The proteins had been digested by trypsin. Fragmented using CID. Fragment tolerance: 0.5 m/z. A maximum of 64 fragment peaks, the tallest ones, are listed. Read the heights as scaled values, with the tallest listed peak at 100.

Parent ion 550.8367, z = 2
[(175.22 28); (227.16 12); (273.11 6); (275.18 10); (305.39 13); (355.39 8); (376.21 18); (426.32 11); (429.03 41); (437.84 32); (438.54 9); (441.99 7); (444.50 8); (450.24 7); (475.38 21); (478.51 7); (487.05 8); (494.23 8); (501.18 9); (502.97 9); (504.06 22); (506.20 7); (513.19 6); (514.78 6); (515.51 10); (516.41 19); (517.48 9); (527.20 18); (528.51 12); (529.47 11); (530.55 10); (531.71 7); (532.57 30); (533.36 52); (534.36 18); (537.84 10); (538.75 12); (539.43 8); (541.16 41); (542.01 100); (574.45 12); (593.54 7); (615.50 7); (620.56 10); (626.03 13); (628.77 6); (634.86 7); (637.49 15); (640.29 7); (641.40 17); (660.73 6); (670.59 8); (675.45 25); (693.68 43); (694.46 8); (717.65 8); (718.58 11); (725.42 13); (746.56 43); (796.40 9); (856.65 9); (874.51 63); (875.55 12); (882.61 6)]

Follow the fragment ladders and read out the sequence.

Charge 2+ and m/z 550.8367 put the neutral mass of the precursor at 1099.659 Da.

In the y series, reading runs from the C-terminus and begins at water plus a proton (19.018):
y 305.39: +286.37 = a stretch of undetermined residues
y 376.21: +70.82 = A
y 475.38: +99.17 = V
y 574.45: +99.07 = V
y 675.45: +101.00 = T
y 746.56: +71.11 = A
y 874.51: +127.95 = K/Q
Going from the last y ion to the whole peptide (MH+): 226.16 = a gap (could be E + P, or L/I + L/I, in either order)

The b series goes from the N-terminus, and its starting value is a proton (1.007):
b2 227.16: +226.15 = a gap (could be E + P, or L/I + L/I, in either order)
b3 355.39: +128.23 = K/Q
b4 426.32: +70.93 = A
b5 527.20: +100.88 = T
b7 725.42: +198.22 = a gap (could be P + T, or V + V, in either order)
b8 796.40: +70.98 = A
Between the last b ion and the whole peptide (MH+ - H2O): 286.26 = a stretch of undetermined residues

These steps get as far as <226.15>(K/Q)ATVVA<286.37>, leaving the gaps open.

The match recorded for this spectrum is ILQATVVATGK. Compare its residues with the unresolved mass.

The gap of 226.15 is IL, calculated 226.168.
The gap of 286.37 is TGK, calculated 286.164.
The whole peptide comes to 1099.660 Da, against 1099.659 measured.

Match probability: 99%
Peak annotations:
  227.16 b2
  305.39 y3
  355.39 b3
  376.21 y4
  426.32 b4
  437.84 y9^2
  475.38 y5
  494.23 y10^2
  527.20 b5
  542.01 prec-18^2
  574.45 y6
  675.45 y7
  725.42 b7
  746.56 y8
  796.40 b8
  874.51 y9
  875.55 y9 iso1